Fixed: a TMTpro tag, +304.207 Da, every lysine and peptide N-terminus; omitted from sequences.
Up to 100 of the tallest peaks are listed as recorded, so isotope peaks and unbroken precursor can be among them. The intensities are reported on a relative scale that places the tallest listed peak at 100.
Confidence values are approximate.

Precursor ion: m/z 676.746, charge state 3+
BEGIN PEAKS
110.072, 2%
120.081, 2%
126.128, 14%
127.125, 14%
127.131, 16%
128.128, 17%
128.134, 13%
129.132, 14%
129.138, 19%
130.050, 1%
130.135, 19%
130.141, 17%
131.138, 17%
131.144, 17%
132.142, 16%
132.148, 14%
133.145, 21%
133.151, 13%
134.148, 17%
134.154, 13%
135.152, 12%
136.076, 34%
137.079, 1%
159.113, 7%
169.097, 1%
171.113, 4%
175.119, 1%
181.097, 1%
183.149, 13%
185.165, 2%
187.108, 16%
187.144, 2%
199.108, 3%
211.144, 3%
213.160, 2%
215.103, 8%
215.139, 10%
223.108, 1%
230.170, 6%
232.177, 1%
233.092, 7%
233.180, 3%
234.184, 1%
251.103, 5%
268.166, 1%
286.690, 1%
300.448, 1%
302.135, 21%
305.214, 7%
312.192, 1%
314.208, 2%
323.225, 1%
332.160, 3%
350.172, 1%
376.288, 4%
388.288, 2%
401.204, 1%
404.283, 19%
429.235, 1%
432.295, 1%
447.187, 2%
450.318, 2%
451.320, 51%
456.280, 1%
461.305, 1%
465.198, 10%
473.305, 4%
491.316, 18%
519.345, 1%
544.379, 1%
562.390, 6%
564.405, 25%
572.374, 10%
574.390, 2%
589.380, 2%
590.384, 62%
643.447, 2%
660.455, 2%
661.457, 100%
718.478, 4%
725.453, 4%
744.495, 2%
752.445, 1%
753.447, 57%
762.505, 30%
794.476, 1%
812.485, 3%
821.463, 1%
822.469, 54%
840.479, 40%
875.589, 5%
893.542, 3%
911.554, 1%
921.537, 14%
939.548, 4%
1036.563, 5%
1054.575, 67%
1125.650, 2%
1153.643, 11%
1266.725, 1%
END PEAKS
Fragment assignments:
- y1 +K, 451.32
- y2 +L, 564.41
- y3 +P, 661.46
- y4 +T, 762.51
- y5 +I, 875.59
- b1 +V, 404.28
- b2 +S, 491.32
- b3 +V, 590.38
- b4 +Y, 753.45
- b5 +S, 840.48
- b6 +V, 939.55
- b7 +D, 1054.58
- b8 +V, 1153.64
- b9 +I, 1266.73
- y3-H2O, 643.45
- y4-H2O, 744.50
- b2-H2O, 473.31
- b3-H2O, 572.37
- b5-H2O, 822.47
- b6-H2O, 921.54
- b7-H2O, 1036.56
- a1, 376.29
- a3, 562.39
- a4, 725.45
- a5, 812.49
- a6, 911.55
- a8, 1125.65
- int. SV-CO, 159.11
- int. SV-H2O, 169.10
- int. TP-CO, 171.11
- int. TP-H2O, 181.10
- int. PL-CO, 183.15
- int. VI-CO, 185.17
- int. SV, 187.11
- int. IT-CO, 187.14
- int. TP, 199.11
- int. PL, 211.14
- int. VI, 213.16
- int. VD, 215.10
- int. IT, 215.14
- int. YS-CO, 223.11
- int. YS-H2O, 233.09
- int. YS, 251.10
- int. SVD, 302.14
- int. ITP, 312.19
- int. VIT, 314.21
- int. SVY-H2O, 332.16
- int. SVY, 350.17
- int. SVDV, 401.20
- int. DVIT, 429.24
- int. YSVD, 465.20
- imm Y, 136.08
- intact tag, 305.21
- reporter ion, 126.13
- reporter ion, 127.13
- reporter ion, 127.13
- reporter ion, 128.13
- reporter ion, 128.13
- reporter ion, 129.13
- reporter ion, 129.14
- reporter ion, 130.14
- reporter ion, 130.14
- reporter ion, 131.14
- reporter ion, 131.14
- reporter ion, 132.14
- reporter ion, 132.15
- reporter ion, 133.15
- reporter ion, 133.15
- reporter ion, 134.15
- reporter ion, 134.15
- reporter ion, 135.15
- imm Y iso1, 137.08
Interpretation: VSVYSVDVITPLK
Estimated confidence: confident
Share of listed intensity explained: 96%
Cleavages seen: 12 of 12
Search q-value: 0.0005
Protein: Titin (TTN, Q8WZ42)
Taxon: Homo sapiens
Observed mass: 2027.216 Da
Order not fixed by the main ion series: none

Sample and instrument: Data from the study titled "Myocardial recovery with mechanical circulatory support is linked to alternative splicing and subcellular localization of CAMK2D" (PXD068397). The sample was taken from Homo sapiens. Cleavage enzyme: trypsin. Data were collected on Q Exactive HF-X. The software merged each recognised isotope cluster into one peak at charge 1.